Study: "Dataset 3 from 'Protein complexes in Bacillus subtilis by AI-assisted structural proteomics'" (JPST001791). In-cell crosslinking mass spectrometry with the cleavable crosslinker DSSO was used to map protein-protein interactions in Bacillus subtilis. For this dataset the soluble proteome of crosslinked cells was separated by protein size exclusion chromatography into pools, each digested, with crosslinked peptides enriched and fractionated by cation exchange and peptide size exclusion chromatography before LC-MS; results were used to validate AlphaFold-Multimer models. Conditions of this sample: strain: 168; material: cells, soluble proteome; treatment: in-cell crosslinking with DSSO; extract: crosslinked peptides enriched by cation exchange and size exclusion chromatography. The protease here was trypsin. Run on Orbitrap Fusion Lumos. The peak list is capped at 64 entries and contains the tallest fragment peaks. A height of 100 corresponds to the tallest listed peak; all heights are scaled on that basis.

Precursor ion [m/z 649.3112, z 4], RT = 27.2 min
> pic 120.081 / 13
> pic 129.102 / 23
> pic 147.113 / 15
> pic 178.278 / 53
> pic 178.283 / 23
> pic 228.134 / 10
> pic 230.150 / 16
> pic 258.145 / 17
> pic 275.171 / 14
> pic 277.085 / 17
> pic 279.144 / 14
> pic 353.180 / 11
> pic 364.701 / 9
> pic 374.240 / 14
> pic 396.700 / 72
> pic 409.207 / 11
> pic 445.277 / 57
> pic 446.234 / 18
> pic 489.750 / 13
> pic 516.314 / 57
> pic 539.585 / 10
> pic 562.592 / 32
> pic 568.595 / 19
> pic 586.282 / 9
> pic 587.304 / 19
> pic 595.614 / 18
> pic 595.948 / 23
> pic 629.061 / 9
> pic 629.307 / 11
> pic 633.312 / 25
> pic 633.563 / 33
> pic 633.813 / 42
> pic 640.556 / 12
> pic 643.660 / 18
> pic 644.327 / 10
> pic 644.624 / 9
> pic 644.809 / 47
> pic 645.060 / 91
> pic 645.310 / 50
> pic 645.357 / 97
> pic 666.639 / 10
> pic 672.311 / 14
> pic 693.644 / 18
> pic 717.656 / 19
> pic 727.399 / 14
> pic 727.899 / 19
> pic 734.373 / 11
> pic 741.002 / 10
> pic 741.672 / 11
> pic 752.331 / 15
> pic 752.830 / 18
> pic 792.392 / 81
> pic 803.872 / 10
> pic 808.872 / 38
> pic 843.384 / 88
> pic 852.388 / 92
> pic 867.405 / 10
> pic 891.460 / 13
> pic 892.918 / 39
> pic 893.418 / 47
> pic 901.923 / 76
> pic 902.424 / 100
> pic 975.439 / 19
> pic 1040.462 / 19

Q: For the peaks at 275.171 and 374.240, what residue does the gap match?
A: With a residue mass of 99.068, valine (V) matches the gap of 99.069.

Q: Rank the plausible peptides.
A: TKEDIFQQM(+15.99)DHNLSVM(+15.99)EAAVQK (prob. 0.99)

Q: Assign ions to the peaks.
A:
ion	m/z
b15++ isotope	902.42
y6+	645.36
b14++	852.39
precursor-NH3++++	645.06
b14-H2O++	843.38
y7+	792.39
b15++	901.92
y7++	396.70
y4+	445.28
y5+	516.31
precursor-NH3++++ isotope	645.31
precursor-H2O++++	644.81
b15-NH3++	893.42
precursor-CH4SO++++ 2nd isotope	633.81
b15-H2O++	892.92
b13++	808.87
precursor-CH4SO++++ isotope	633.56
precursor-CH4SO++++	633.31
y1-H2O+	129.10
b5+	587.30
b16++	975.44
b14+++	568.60
b17+++	693.64
y8++	446.23
b12++ isotope	752.83
y2-NH3+	258.15
internal M(+15.99)E	277.09
b2+	230.15
y1+	147.11
b12++	752.33
y3+	374.24
y2+	275.17
y8+	891.46
imm. F	120.08
y9++	489.75
b6+	734.37
b19+++	741.00
b13+++	539.59
internal NL	228.13
y7-CH4SO++	364.70

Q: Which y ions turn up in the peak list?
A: y1, y2, y3, y4, y5, y6, y7, y8 and y9.

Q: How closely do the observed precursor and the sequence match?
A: The deviation from the calculated m/z of 649.3111 is +0.2 ppm.

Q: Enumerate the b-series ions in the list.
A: b2, b5, b6, b12, b13, b14, b15, b16, b17 and b19.